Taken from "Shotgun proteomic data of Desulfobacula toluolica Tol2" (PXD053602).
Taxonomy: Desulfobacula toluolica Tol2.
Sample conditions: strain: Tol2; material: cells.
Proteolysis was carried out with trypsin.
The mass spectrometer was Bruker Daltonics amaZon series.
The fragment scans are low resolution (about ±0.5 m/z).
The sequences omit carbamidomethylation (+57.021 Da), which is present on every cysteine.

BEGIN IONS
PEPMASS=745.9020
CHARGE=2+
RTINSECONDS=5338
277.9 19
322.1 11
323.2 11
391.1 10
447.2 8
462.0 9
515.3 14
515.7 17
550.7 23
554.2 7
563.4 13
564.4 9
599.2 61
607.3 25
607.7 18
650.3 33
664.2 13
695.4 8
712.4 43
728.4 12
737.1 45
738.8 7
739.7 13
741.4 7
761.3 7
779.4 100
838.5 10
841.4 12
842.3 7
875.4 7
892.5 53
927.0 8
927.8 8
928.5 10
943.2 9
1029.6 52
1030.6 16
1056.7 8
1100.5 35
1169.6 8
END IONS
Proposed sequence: YNIAHIESGAIFR
Certainty: high, 99%
Next best: none
Modifications: none
Theoretical neutral mass: 1489.7678 Da
Error: +14.5 ppm
Share of listed intensity explained: 79%
Backbone bonds with an ion: 10 of 12
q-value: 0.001
Measured neutral mass: 1489.789 Da
Residues whose order the peaks leave open: G9-A10, F12-R13
Matched peaks:
322.1 → y2
391.1 → b3
447.2 → y8++
515.3 → y9++
550.7 → y10++
563.4 → y5
599.2 → b5
607.3 → y11++
650.3 → y6
664.2 → y12++
695.4 → b6-NH3
712.4 → b6
737.1 → p-H2O++
761.3 → y7-H2O
779.4 → y7
841.4 → b7
842.3 → b7 isotope
875.4 → y8-NH3
892.5 → y8
928.5 → b8
1029.6 → y9
1030.6 → y9 isotope
1056.7 → b10
1100.5 → y10
1169.6 → b11